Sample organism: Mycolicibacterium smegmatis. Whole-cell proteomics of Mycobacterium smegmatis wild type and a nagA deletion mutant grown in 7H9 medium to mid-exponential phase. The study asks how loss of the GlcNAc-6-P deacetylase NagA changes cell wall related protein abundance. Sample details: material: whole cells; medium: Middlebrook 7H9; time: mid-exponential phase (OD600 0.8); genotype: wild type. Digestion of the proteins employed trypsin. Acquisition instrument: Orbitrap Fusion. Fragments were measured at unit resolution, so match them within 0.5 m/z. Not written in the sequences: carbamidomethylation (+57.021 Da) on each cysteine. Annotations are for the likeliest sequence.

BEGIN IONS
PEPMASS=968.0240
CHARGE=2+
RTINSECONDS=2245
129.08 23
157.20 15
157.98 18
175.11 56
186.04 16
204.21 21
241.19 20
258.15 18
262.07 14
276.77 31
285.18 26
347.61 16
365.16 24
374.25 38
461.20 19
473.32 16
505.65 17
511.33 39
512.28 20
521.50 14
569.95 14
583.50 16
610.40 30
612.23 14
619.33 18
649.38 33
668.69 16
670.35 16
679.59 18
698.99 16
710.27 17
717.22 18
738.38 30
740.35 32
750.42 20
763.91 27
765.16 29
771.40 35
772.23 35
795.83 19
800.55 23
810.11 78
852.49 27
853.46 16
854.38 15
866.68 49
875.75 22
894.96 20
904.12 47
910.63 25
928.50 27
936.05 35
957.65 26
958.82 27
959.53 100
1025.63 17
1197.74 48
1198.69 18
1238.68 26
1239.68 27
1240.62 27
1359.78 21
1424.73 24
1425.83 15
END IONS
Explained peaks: 204.21 [y2], 374.25 [y4], 511.33 [y5], 610.40 [y6], 738.38 [y8], 853.46 [y9], 258.15 [b2], 1197.74 [b13], 1424.73 [b16], 810.11 [b18²⁺], 866.68 [b19²⁺], 894.96 [b20²⁺], 129.08 [y1-H2O], 649.38 [y7-H2O], 241.19 [b2-NH3], 1198.69 [b13+i], 1425.83 [b16+i]
Ranking:
* TRPAGSGTVAALDAGVHGIGK (almost certain)
PTMs: none | Elemental formula: C82H139N27O27 | Calculated monoisotopic mass: 1934.0334 Da | Intensity explained: 31% | Protein match: Phosphoribosyl-ATP pyrophosphatase (hisE, A0QZX2) | Organism: Mycolicibacterium smegmatis | Precursor neutral mass: 1934.033 Da